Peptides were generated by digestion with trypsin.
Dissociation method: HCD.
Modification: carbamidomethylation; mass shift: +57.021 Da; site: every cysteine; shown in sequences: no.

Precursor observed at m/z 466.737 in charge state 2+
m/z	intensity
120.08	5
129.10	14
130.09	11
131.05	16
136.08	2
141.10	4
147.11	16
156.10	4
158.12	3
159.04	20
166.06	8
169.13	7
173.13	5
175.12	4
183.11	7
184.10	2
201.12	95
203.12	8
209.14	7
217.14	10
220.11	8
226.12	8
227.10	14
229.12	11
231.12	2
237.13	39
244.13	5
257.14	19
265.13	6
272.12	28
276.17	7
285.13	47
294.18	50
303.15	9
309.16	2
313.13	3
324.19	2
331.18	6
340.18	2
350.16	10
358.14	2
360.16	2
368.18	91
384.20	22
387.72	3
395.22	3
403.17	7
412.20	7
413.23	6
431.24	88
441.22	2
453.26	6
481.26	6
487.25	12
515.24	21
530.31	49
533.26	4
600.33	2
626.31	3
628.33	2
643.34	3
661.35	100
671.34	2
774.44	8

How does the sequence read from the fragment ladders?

A precursor at m/z 466.737 with charge 2+ means a neutral mass of 931.459 Da.

y ladder as read from the C-terminus, with water plus a proton (19.018) as the base:
y1 147.11: +128.09 = K
y2 294.18: +147.07 = F
y3 431.24: +137.06 = H
y4 530.31: +99.07 = V
y5 661.35: +131.04 = M
y6 774.44: +113.09 = L/I
What remains between the final y ion and the whole peptide (MH+)? 158.03 = D with the terminal +43.01

b ladder from the N-terminus, baseline proton = 1.007:
b1 159.04: +158.03 = D with the terminal +43.01
b2 272.12: +113.08 = L/I
b3 403.17: +131.05 = M

Peptide: [Carbamyl]-DIMVHFK | calculated mass: 931.459 Da. The ladders do not distinguish L from I.

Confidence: 99%
Peaks accounted for: {"imm F": 120.08, "y1-H2O+": 129.10, "y1-NH3+": 130.09, "a1+": 131.05, "y1+": 147.11, "b1+": 159.04, "int. MV-CO": 203.12, "int. VH-CO": 209.14, "int. MV": 231.12, "int. VH": 237.13, "a2+": 244.13, "int. HF-CO": 257.14, "b2+": 272.12, "y2-H2O+": 276.17, "int. HF": 285.13, "y2+": 294.18, "y5++": 331.18, "int. MVH": 368.18, "int. VHF": 384.20, "y6++": 387.72, "b3+": 403.17, "y3-H2O+": 413.23, "y3+": 431.24, "int. IMVH": 481.26, "int. MVHF": 515.24, "y4+": 530.31, "y5+": 661.35, "y6+": 774.44}